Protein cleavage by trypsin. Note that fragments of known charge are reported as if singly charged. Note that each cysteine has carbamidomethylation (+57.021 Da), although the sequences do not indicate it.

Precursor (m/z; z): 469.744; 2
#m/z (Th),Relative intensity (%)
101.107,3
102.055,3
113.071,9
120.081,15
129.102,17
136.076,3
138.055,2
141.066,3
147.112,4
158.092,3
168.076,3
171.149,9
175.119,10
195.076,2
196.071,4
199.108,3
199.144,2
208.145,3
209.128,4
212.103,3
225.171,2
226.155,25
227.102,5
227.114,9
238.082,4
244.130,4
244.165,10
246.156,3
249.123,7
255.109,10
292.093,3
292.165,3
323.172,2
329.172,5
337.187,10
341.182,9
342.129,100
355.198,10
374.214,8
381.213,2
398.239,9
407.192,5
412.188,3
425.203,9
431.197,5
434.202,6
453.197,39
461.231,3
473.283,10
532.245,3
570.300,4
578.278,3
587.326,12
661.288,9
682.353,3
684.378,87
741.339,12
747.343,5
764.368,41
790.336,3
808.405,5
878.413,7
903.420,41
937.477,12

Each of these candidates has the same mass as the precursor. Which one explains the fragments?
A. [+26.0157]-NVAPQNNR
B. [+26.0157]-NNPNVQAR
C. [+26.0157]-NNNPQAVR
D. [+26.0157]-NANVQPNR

Result: B, [+26.0157]-NNPNVQAR.

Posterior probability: 85%
Fragment matches:
mz,ion
175.119,y1 +R
246.156,y2 +A
374.214,y3 +Q
473.283,y4 +V
587.326,y5 +N
684.378,y6 +P
141.066,b1 +[+26.0157]-N
255.109,b2 +N
764.368,b7
158.092,y1-NH3
570.300,y5-NH3
238.082,b2-NH3
747.343,b7-NH3
113.071,a1
227.114,a2
461.231,precursor-NH3^2